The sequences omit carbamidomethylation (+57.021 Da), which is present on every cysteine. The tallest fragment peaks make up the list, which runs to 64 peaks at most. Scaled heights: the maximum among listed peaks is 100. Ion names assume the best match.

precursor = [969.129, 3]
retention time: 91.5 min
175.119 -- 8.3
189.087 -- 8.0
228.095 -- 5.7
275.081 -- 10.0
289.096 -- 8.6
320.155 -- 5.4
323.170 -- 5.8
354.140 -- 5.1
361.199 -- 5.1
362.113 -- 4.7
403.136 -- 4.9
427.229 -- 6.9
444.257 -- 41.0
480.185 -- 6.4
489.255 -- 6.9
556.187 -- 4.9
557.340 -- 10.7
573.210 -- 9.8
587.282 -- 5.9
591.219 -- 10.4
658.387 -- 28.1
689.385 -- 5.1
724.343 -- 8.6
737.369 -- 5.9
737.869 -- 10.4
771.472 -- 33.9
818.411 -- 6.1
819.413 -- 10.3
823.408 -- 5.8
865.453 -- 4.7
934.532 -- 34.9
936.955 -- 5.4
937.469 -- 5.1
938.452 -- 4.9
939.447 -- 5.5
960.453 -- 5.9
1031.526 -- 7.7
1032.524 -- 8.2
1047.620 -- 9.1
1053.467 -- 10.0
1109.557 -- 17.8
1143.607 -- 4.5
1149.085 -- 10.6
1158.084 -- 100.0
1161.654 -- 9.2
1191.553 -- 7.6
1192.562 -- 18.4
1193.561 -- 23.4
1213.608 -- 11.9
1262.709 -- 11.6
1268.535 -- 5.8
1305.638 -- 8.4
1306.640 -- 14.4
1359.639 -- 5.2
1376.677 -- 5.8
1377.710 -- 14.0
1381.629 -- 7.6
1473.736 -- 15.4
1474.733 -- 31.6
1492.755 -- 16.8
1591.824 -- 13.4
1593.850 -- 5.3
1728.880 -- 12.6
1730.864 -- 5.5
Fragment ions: y1 = 175.12, b2 = 189.09, b3-H2O = 228.10, internal-GGC = 275.08, internal-CQ = 289.10, internal-QPP = 323.17, internal-SGGC = 362.11, internal-GGCQ = 403.14, y4-NH3 = 427.23, y4 = 444.26, y5 = 557.34, b6-H2O = 573.21, internal-PPQTY = 587.28, b6 = 591.22, y6 = 658.39, internal-PPQTYH = 724.34, y13-H2O++ = 737.87, y7 = 771.47, y8 = 934.53, y16-H2O++ = 937.47, y9 = 1047.62, y19++ = 1109.56, y20-H2O++ = 1149.09, y20++ = 1158.08, y10 = 1161.65, y21-NH3++ = 1213.61, y11 = 1262.71, y13-H2O = 1474.73, y13 = 1492.76, y14 = 1591.82, y15 = 1728.88
Candidates:
1. TSGGCQPPQTYHVDDTNLYLTIPTAR (0.99)
PTMs: only the fixed ones; Matched intensity: 66%; Bonds covered: 15 of 25; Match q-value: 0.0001; From protein: Retinol-binding protein 3 (RBP3, P10745); Residues: 1171-1196; Measured neutral mass: 2904.365 Da

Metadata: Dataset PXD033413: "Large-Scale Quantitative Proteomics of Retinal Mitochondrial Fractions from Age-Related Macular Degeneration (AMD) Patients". The material is from Homo sapiens. The proteins had been digested by trypsin. Which instrument? Orbitrap Fusion Lumos.